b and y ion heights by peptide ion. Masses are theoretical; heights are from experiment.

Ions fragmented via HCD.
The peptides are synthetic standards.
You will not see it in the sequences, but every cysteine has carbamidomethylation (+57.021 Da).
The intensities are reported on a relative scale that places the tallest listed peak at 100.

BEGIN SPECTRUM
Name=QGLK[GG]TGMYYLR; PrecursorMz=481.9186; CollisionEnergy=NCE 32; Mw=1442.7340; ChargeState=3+
MZ,height,annotation
614.330,100,y4
451.266,65,y3
802.392,27,y6
288.203,22,y2
745.370,20,y5
175.119,19,y1
903.439,14,y7
299.171,5,b3
307.668,5,y4(2+)
186.087,3,b2
699.378,3,b6
830.419,3,b7
541.309,2,b4
573.292,2,y8(2+)
642.357,2,b5
END SPECTRUM

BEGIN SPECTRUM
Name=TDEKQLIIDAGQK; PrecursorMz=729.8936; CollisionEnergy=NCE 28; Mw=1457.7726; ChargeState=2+
MZ,height,annotation
403.230,100,y4
621.856,100,y11(2+)
631.341,81,y6
744.425,81,y7
857.509,81,y8
985.568,62,y9
518.257,56,y5
602.278,50,b5
557.335,44,y10(2+)
715.362,44,b6
217.082,31,b2
346.124,31,b3
828.446,31,b7
332.193,25,y3
474.219,25,b4
147.113,19,y1
941.530,19,b8
1056.557,19,b9
679.370,12,y12(2+)
275.171,6,y2
1113.663,6,y10
END SPECTRUM

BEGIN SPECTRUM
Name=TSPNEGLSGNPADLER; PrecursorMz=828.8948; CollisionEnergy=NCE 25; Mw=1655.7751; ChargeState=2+
MZ,height,annotation
734.855,100,y14(2+)
958.459,13,y9
700.362,11,y6
1128.564,8,y11
871.427,7,y8
417.246,3,y3
529.225,3,b5
699.331,3,b7
778.371,3,y15(2+)
175.119,2,y1
304.162,2,y2
532.273,2,y4
814.405,2,y7
1071.543,2,y10
1257.607,2,y12
189.087,1,b2
786.363,1,b8
957.427,1,b10
1371.650,1,y13
1468.703,1,y14
END SPECTRUM

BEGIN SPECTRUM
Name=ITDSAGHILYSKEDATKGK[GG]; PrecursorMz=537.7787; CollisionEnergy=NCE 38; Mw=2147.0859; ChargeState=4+
MZ,height,annotation
733.384,100,y6
862.427,81,y7
318.177,78,y2
261.156,74,y1
618.357,72,y5
446.272,70,y3
215.139,55,b2
682.315,53,b7
547.320,49,y4
677.354,42,y11(2+)
795.400,42,b8
131.081,29,y1(2+)
802.426,28,y13(2+)
990.521,28,y8
1077.553,28,y9
539.280,26,y9(2+)
495.764,24,y8(2+)
535.286,24,y13(3+)
1353.701,23,y11
620.812,21,y10(2+)
733.896,20,y12(2+)
1240.617,18,y10
645.325,17,y17(3+)
909.971,13,y16(2+)
545.257,12,b6
606.983,12,y16(3+)
454.745,8,b9(2+)
END SPECTRUM

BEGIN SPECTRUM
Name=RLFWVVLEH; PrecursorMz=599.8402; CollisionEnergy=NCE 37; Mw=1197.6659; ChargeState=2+
MZ,height,annotation
156.077,100,y1
801.477,32,b6
702.409,28,b5
1043.604,27,b8
914.561,18,b7
603.340,13,b4
285.119,11,y2
398.203,5,y3
302.174,2,b4(2+)
417.261,2,b3
497.272,2,y4
270.192,1,b2
351.708,1,b5(2+)
END SPECTRUM

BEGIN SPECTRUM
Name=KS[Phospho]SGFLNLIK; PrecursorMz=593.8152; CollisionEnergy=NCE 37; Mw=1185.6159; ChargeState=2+
MZ,height,annotation
147.113,100,y1
814.349,91,b7
260.197,45,y2
700.307,30,b6
927.434,30,b8
587.223,29,b5
804.498,24,y7
487.324,18,y4
373.281,17,y3
600.408,16,y5
891.530,8,y8
747.476,7,y6
383.133,4,b3
407.678,4,b7(2+)
1040.518,4,b9
END SPECTRUM